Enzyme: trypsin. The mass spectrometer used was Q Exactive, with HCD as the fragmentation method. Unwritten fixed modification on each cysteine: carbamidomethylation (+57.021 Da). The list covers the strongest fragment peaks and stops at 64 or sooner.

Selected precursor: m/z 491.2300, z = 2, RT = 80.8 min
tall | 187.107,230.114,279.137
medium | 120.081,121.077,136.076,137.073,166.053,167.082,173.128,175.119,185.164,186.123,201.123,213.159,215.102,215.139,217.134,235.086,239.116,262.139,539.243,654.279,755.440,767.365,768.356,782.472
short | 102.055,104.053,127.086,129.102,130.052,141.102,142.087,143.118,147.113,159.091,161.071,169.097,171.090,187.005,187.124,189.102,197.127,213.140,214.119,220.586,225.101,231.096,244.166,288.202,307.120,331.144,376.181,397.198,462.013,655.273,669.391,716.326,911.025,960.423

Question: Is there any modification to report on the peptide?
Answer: No reportable modification.

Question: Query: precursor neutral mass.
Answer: The m/z less the proton mass (1.00728), all multiplied by 2, is 980.445 Da.

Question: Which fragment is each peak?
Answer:
147.113 → y1
262.139 → y2
376.181 → y3
539.243 → y4
654.279 → y5
767.365 → y6
215.102 → b2
129.102 → y1-H2O
187.107 → a2
136.076 → immonium Y

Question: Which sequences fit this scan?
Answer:
1) DVLDYNDK, 99%

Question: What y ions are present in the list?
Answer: y1, y2, y3, y4, y5 and y6.

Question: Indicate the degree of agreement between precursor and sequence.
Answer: Against the calculated m/z of 491.2298, the error is +0.4 ppm.